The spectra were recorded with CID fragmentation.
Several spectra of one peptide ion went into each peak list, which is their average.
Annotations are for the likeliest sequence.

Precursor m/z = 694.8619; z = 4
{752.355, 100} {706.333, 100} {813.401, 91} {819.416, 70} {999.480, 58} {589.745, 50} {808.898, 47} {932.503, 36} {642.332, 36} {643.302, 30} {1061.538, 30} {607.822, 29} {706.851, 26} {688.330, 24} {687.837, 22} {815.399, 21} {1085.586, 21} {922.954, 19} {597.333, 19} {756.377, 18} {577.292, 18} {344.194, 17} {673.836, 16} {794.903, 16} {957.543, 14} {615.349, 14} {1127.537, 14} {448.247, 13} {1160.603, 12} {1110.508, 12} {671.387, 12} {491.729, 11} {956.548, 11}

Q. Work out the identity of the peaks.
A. {"b13++": 752.355, "y6": 706.333, "y7": 819.416, "b14++": 808.898, "y8": 932.503, "y9": 1061.538, "b11++": 607.822, "y6-H2O": 688.330, "b12++": 687.837, "b10": 1085.586, "b16++": 922.954, "y5": 577.292, "y4": 448.247, "y10": 1160.603, "b6": 671.387, "b9": 956.548}

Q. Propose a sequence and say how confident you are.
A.
- AVLHIHSVVEEC(+57.02)EIVELIEEIGMK (0.99)

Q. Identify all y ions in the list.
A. y4, y5, y6, y7, y8, y9 and y10.

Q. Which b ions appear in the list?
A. b6, b9, b10, b11, b12, b13, b14 and b16.